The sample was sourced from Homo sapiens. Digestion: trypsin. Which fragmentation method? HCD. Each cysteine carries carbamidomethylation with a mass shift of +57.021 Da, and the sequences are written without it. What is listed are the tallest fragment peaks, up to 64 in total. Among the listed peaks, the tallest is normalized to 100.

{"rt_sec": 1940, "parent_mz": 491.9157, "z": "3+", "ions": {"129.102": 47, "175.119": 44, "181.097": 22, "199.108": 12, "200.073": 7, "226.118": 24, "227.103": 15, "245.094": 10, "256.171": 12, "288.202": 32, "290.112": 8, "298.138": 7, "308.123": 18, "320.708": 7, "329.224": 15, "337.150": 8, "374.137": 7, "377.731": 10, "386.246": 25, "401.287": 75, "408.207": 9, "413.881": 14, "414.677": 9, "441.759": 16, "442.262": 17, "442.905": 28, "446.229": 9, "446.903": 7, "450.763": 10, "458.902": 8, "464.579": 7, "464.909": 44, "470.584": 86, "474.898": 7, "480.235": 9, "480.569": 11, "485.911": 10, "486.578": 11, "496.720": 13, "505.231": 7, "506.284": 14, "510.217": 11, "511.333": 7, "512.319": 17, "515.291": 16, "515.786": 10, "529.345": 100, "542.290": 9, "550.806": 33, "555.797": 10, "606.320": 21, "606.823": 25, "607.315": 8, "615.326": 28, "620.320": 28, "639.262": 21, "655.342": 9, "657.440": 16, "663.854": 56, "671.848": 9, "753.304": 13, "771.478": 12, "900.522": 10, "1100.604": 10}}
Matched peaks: 529.35 = y4 | 470.58 = prec-CH4SO+++ | 401.29 = y3 | 663.85 = y11++ | 175.12 = y1 | 550.81 = y9++ | 288.20 = y2 | 615.33 = y10++ | 442.91 = y11+++ | 606.82 = y10-H2O++ iso1 | 386.25 = y6++ | 181.10 = b2-CH4SO | 639.26 = b6-CH4SO | 606.32 = y10-H2O++ | 512.32 = y4-NH3 | 442.26 = y7-H2O++ iso1 | 441.76 = y7-H2O++ | 515.29 = y8++ | 657.44 = y5 | 227.10 = PE internal | 329.22 = y5++ | 506.28 = y8-H2O++ | 753.30 = b7-CH4SO | 771.48 = y6 | 199.11 = PE-CO internal | 510.22 = b5-CH4SO | 485.91 = prec-H2O+++ | 1100.60 = y9 | 450.76 = y7++ | 245.09 = b2 | 900.52 = y7 | 377.73 = y6-NH3++ | 655.34 = y11-NH3++ | 542.29 = y9-NH3++ | 511.33 = y4-H2O | 374.14 = b3 | 320.71 = y5-NH3++ | 298.14 = PEA internal
Peptide matches: {"M[+15.9949]PEAEENKQIIR": "99%"}
Mods: oxidation on M1; Calculated monoisotopic mass: 1472.7293 Da; Backbone bonds with an ion: 11 of 11; Organism: Homo sapiens; Neutral mass: 1472.725 Da